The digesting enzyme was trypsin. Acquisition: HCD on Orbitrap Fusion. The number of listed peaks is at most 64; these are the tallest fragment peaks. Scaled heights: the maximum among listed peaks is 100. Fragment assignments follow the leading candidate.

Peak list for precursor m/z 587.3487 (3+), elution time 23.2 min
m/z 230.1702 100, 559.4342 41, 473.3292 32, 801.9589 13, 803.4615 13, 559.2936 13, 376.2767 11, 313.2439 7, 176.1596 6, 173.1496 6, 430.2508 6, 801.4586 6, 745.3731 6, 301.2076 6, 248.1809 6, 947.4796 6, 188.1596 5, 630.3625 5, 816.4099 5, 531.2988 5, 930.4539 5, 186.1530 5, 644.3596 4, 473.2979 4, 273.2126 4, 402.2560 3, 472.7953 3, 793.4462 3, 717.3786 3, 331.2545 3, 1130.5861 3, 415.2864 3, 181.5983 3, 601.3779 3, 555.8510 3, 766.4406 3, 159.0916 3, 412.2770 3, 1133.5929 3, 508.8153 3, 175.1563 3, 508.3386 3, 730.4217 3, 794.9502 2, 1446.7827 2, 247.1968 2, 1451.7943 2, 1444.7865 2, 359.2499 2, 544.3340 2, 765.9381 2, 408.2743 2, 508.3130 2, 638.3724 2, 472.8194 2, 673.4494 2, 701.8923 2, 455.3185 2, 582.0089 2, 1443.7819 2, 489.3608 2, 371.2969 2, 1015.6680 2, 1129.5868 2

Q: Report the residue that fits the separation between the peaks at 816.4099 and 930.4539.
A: The spacing of 114.0440 matches asparagine (N), whose residue mass is 114.0429.

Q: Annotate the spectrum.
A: 159.0916 (imm W) | 230.1702 (cleaved tag) | 273.2126 (a1) | 301.2076 (b1) | 359.2499 (y1-17) | 376.2767 (y1) | 402.2560 (a2) | 430.2508 (b2) | 455.3185 (y2-18) | 472.8194 (y4(2+)) | 473.3292 (y2) | 508.3386 (y5(2+)) | 531.2988 (a3) | 559.2936 (b3) | 601.3779 (y6(2+)) | 644.3596 (b7(2+)) | 717.3786 (a4) | 730.4217 (y8(2+)) | 745.3731 (b4) | 816.4099 (b5) | 930.4539 (b6) | 1015.6680 (y5)

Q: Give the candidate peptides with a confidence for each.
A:
- [+229.1629]-AEEWANK[+229.1629]PK[+229.1629] [almost certain, 99%]

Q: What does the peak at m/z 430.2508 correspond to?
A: Peak m/z 430.2508 -> b2: the first 2 residues (AE), charge 1+.

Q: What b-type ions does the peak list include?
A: b1, b2, b3, b4, b5, b6 and b7.